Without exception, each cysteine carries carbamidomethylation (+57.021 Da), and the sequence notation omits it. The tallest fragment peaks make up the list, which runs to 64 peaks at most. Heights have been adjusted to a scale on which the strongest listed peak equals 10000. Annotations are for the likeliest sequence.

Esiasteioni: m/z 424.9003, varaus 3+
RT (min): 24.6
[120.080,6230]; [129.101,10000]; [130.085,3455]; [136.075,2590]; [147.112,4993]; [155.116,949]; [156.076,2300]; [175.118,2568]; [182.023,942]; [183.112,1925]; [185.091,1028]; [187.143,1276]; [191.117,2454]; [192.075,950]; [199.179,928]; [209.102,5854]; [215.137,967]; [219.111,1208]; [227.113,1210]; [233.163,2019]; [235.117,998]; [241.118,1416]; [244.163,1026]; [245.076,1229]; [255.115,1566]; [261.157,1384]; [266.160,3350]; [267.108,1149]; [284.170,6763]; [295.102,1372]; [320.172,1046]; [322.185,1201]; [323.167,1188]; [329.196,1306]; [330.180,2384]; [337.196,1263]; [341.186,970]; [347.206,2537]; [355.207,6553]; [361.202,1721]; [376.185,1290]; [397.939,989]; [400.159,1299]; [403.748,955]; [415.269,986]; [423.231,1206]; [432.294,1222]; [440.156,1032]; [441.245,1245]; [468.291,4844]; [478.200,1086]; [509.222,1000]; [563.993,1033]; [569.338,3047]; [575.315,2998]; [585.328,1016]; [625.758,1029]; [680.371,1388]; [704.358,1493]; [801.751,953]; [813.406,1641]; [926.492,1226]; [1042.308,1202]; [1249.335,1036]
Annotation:
147.112 y1
284.170 y2
355.207 y3
468.291 y4
569.338 y5
813.406 y7
926.492 y8
347.206 b3
575.315 b5
704.358 b6
129.101 y1-18
130.085 y1-17
266.160 y2-18
337.196 y3-18
680.371 y6-18
183.112 b2-17
329.196 b3-18
330.180 b3-17
187.143 int(TL-28)
191.117 int(AF-28)
209.102 int(AH)
215.137 int(TL)
219.111 int(AF)
233.163 int(FL-28)
245.076 int(DE)
261.157 int(FL)
322.185 int(LAH)
376.185 int(FLD)
423.231 int(TLAH)
120.080 imm F
Best candidate: KAFLDETLAHK, 99%
Mods: none; Elemental formula: C58H93N15O17; Theoretical neutral mass: 1271.6874 Da; Explained intensity: 68%; Bond coverage: 8 of 10; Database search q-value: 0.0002; Neutral mass: 1271.679 Da

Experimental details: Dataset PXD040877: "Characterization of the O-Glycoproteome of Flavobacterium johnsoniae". Sample origin: Flavobacterium johnsoniae UW101. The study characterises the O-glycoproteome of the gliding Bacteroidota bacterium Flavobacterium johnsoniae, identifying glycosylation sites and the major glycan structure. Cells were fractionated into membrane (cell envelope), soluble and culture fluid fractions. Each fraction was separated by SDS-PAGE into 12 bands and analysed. The enzyme used for digestion was trypsin. Instrument used: Orbitrap Fusion Lumos.